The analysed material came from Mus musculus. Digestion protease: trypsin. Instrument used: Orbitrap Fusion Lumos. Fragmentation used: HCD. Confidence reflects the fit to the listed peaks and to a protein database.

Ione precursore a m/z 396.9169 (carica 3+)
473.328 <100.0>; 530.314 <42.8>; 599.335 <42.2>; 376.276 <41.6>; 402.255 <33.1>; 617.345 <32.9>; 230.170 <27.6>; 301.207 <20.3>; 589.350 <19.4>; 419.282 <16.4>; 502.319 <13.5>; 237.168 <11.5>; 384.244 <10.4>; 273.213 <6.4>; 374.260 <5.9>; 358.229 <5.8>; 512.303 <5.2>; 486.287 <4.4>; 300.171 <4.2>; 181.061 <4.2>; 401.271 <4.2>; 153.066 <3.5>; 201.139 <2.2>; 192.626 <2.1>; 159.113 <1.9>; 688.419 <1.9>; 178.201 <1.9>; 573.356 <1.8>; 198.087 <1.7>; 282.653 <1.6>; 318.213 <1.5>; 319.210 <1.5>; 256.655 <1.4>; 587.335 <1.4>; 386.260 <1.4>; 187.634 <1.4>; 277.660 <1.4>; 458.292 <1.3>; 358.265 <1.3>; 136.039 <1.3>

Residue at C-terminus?
K, lysine.

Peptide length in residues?
It contains 7 residues.

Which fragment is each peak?
376.28 (y1 +K[TMT6plex]); 473.33 (y2 +P); 237.17 (y2++); 301.21 (b1 +[TMT6plex]-A); 402.26 (b2 +T); 530.31 (b3 +Q); 617.35 (b4 +S); 358.27 (y1-H2O); 384.24 (b2-H2O); 512.30 (b3-H2O); 599.34 (b4-H2O); 273.21 (a1); 374.26 (a2); 502.32 (a3); 589.35 (a4); 230.17 (intact tag)

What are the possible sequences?
[TMT6plex]-ATQSVPK[TMT6plex] 99%

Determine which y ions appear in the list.
y1 and y2.

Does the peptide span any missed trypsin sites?
Missed cleavages: none.